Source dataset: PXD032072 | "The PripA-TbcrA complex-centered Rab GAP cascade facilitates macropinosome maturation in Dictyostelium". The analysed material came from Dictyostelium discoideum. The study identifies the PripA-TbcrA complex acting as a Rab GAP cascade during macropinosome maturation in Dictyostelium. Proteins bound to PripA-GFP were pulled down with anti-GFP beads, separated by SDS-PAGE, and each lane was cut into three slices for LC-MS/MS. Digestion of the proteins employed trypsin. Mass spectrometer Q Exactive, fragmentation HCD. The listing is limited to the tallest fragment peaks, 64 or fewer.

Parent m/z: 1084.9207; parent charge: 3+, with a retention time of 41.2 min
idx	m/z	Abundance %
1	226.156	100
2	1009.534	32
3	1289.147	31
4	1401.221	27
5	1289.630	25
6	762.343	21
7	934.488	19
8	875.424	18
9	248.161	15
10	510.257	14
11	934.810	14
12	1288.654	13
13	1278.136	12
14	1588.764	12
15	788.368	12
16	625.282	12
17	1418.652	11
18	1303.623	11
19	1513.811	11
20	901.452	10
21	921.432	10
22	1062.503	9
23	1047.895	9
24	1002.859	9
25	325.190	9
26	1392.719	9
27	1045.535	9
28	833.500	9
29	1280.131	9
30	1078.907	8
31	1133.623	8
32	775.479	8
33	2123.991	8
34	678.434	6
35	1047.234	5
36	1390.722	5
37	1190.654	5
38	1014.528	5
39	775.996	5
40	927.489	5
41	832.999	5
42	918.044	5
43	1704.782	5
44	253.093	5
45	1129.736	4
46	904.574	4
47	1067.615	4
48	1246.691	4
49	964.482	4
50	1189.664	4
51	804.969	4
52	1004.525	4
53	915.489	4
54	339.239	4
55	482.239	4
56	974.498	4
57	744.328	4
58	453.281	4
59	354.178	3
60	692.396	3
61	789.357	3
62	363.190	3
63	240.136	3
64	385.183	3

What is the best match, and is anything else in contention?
{"ILPKPKPVQKPVSHDGIDEEAVLHDFDTK": "99%"}

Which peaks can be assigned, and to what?
248.16 [y2] | 325.19 [internal-PVQ] | 339.24 [b6++] | 363.19 [y3] | 453.28 [internal-KPVQ] | 510.26 [y4] | 625.28 [y5] | 678.43 [internal-PKPVQK] | 744.33 [y6-H2O] | 762.34 [y6] | 775.48 [b14++] | 833.00 [b15++] | 833.50 [b15++ iso1] | 875.42 [y7] | 918.04 [b17++] | 974.50 [y8] | 1009.53 [y27+++] | 1045.54 [y9] | 1062.50 [y19++] | 1078.91 [precursor-H2O+++] | 1129.74 [b10] | 1189.66 [b22++] | 1280.13 [y23-NH3++] | 1288.65 [y23++] | 1289.15 [y23++ iso1] | 1303.62 [y11] | 1392.72 [y25-NH3++] | 1401.22 [y25++] | 1418.65 [y12] | 1513.81 [y27++] | 1588.76 [y14] | 2123.99 [y19]